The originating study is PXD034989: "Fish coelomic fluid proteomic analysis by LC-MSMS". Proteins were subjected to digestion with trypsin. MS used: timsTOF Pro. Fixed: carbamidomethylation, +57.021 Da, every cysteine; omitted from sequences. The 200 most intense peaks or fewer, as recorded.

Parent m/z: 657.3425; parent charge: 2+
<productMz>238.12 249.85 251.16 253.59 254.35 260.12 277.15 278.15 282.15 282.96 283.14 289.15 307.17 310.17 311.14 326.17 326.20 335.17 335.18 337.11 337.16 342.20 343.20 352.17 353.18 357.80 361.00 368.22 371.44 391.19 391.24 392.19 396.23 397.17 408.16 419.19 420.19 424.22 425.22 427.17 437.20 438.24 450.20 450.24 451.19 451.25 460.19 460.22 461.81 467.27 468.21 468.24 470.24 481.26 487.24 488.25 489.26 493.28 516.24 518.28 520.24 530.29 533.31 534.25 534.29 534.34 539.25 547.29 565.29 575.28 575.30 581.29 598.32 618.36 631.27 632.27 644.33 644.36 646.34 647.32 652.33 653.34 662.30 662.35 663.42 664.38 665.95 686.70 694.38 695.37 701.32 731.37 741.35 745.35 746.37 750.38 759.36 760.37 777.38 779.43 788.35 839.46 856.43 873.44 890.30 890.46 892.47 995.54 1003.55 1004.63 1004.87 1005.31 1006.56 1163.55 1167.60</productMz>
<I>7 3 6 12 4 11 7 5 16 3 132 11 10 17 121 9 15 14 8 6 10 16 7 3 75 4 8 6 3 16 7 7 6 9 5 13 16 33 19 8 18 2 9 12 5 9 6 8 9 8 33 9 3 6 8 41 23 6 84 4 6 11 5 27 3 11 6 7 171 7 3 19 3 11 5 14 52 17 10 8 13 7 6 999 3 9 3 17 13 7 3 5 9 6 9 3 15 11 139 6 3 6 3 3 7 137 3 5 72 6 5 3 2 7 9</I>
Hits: {"FYILDPPSAYK": "near certain"}
PTMs: none
Formula: C65H92N12O17
Monoisotopic mass: 1312.6703 Da
Error: +0.1 ppm
Share of listed intensity explained: 75%
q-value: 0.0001
Observed mass: 1312.670 Da
Order taken from the database: F1-Y2, S8-A9, Y10-K11
Assigned peaks: 310.17: y2; 468.24: y4; 565.29: y5; 662.35: y6; 777.38: y7; 890.46: y8; 1003.55: y9; 311.14: b2; 424.22: b3; 652.33: b5; 450.24: y4-H2O; 547.29: y5-H2O; 644.33: y6-H2O; 759.36: y7-H2O; 873.44: y8-NH3; 575.28: y10-NH3^2+; 731.37: b6-H2O; 283.14: a2; 396.23: a3; 277.15: int YI; 282.15: int PPS; 326.17: int LDP; 353.18: int PPSA; 397.17: int DPPS; 419.19: int PSAY; 516.24: int PPSAY; 425.22: b3 isotope; 653.34: b5 isotope; 760.37: y7-H2O isotope